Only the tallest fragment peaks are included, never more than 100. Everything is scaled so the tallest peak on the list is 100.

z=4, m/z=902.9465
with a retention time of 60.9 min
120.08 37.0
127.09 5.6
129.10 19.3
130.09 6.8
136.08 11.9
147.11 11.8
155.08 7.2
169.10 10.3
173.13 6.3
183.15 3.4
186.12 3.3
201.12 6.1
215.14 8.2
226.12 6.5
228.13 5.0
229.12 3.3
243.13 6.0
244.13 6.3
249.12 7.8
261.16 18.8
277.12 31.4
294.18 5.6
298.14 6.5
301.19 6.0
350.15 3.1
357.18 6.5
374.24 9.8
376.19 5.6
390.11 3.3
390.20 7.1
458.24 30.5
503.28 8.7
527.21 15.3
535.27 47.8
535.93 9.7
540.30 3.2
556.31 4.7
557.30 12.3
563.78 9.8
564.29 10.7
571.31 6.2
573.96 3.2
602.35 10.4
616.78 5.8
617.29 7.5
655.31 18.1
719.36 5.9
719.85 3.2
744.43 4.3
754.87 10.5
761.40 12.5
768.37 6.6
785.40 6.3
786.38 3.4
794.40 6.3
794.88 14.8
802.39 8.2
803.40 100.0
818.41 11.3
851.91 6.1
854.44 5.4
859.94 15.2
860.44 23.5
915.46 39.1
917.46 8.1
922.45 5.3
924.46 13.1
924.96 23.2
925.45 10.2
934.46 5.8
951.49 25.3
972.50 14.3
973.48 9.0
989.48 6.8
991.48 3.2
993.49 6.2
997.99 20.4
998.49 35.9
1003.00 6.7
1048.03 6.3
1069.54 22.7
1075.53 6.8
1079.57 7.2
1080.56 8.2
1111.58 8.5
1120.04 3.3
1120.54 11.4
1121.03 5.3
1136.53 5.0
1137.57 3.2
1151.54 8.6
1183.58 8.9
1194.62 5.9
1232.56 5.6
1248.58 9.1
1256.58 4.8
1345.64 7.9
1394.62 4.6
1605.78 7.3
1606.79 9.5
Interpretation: (+42.01)-KPEDLMDSKLRC(+57.02)VFELPAENDKPHDVEINK
Confidence in the match: 0.90
Also possible: K(+42.01)PEDLMDSKLRC(+57.02)VFELPAENDKPHDVEINK, probability 0.05
Modified residues: acetylation on the N-terminus and carbamidomethylation on C12 | Chemical formula: C156H250N42O52S2 | Calculated monoisotopic mass: 3607.7651 Da | Precursor mass error: -2.3 ppm | Matched intensity: 48% | Cleavages seen: 14 of 29 | From protein: Vesicle-associated membrane protein-associated protein B/C (VAPB, O95292) | Species: Homo sapiens | Neutral mass: 3607.757 Da
Interpreted peaks (best match): 120.08 imm(F) | 129.10 y1-H2O | 130.09 y1-NH3 | 147.11 y1 | 244.13 y2-NH3 | 261.16 y2 | 298.14 int. PAE | 357.18 int. EIN | 374.24 y3 | 376.19 int. VFE | 390.20 int. FEL | 503.28 y4 | 527.21 int. PAEND | 535.93 y14+++ | 540.30 y9++ | 602.35 y5 | 655.31 int. PAENDK | 754.87 y13++ | 794.40 y14-H2O++ | 794.88 y14-NH3++ | 803.40 y14++ | 854.44 y7 | 859.94 y15++ | 860.44 y15++ M+1 | 924.46 y16++ | 924.96 y16++ M+1 | 934.46 y8-NH3 | 951.49 y8 | 989.48 y17-NH3++ | 993.49 b16-H2O++ | 997.99 y17++ | 998.49 y17++ M+1 | 1605.78 y14 | 1606.79 y27++

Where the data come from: Organism(s): Homo sapiens. Ion dissociation was performed by HCD.